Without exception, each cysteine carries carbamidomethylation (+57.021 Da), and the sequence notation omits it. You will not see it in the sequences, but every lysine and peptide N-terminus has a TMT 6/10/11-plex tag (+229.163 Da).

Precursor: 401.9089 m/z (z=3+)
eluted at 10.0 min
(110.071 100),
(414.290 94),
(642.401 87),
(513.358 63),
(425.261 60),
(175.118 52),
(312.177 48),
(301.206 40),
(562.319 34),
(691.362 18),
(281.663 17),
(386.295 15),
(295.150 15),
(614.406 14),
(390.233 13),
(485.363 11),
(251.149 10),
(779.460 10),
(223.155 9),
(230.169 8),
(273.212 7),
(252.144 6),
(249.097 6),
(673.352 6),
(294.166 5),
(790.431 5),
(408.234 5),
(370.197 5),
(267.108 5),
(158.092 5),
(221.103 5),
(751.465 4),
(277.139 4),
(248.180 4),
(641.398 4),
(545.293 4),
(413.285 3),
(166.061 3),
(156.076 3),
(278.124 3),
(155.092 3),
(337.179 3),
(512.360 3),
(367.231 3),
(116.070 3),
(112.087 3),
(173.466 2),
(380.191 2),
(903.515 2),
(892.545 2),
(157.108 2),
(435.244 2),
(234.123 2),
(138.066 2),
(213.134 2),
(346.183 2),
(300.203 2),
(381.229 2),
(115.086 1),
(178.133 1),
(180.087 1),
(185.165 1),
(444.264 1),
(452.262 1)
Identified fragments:
- 175.118: y1 +R
- 312.177: y2 +H
- 425.261: y3 +I
- 213.134: y3++
- 562.319: y4 +H
- 281.663: y4++
- 691.362: y5 +E
- 346.183: y5++
- 790.431: y6 +V
- 903.515: y7 +L
- 452.262: y7++
- 301.206: b1 +A
- 414.290: b2 +L
- 513.358: b3 +V
- 642.401: b4 +E
- 779.460: b5 +H
- 390.233: b5++
- 892.545: b6 +I
- 157.108: y1-H2O
- 158.092: y1-NH3
- 294.166: y2-H2O
- 295.150: y2-NH3
- 408.234: y3-NH3
- 545.293: y4-NH3
- 673.352: y5-H2O
- 337.179: y5-H2O++
- 381.229: b5-H2O++
- 273.212: a1
- 386.295: a2
- 485.363: a3
- 614.406: a4
- 751.465: a5
- 223.155: internal-HI-CO
- 249.097: internal-EH-H2O
- 251.149: internal-HI
- 267.108: internal-EH
- 380.191: internal-EHI
- 110.071: Imm-H
- 112.087: Imm-R-NH3
- 230.169: intact tag
Peptide: ALVEHIHR
Conf.: 99%
Formula: C51[13C]4H91N16[15N]O13; Matched intensity: 92%; Bond coverage: 7 of 7; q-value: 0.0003; Order not fixed by the main ion series: none

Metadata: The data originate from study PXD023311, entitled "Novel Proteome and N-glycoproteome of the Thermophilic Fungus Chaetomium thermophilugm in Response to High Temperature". Sample organism: Thermochaetoides thermophila. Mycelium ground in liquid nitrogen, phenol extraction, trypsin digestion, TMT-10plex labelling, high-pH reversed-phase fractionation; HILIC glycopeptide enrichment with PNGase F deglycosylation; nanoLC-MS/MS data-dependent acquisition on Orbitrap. Sample conditions: strain: CGMCC 3.17990; material: mycelium; medium: CCM medium; time: 3 days growth; temperature: 30, 50 and 55 °C mixed in one TMT set; fraction: 11. Enzyme: trypsin. Spectra were acquired by HCD fragmentation; the instrument was Q Exactive Plus.